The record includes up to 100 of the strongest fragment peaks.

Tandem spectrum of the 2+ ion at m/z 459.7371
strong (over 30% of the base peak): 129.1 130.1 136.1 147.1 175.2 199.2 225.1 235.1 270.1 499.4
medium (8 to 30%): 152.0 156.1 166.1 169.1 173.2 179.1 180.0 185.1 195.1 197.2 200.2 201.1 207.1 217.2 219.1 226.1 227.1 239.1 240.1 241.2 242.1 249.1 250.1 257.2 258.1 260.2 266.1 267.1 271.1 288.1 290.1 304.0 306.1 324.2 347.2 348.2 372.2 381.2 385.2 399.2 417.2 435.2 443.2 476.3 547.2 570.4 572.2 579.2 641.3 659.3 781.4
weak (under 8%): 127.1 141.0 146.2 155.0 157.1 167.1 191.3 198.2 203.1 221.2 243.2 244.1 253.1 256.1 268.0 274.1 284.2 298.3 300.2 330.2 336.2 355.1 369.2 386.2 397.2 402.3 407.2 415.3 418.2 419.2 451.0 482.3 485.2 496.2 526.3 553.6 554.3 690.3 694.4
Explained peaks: 147.1 (y1 +K), 260.2 (y2 +L), 347.2 (y3 +S), 476.3 (y4 +E), 547.2 (y5 +A), 274.1 (y5^2+), 694.4 (y6 +F), 781.4 (y7 +S), 225.1 (b2 +HS), 372.2 (b3 +F), 443.2 (b4 +A), 572.2 (b5 +E), 659.3 (b6 +S), 129.1 (y1-18), 207.1 (b2-18), 554.3 (b5-18), 641.3 (b6-18), 197.2 (a2)
Rank 1: HSFAESLK
Match probability: 0.99
Modified residues: none; Chemical formula: C41H63N11O13; Explained intensity: 28%; Precursor neutral mass: 917.460 Da; Order taken from the database: none

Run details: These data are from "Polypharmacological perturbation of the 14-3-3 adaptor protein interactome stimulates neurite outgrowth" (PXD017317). Source organism: Rattus norvegicus. Recorded for this sample: material: cortical neuron lysate; time: 7 days in vitro; extract: GST-14-3-3 epsilon pull-down. Proteins were subjected to digestion with trypsin. Analysis was carried out on Orbitrap Fusion. Fragment m/z values are accurate only to about 0.5.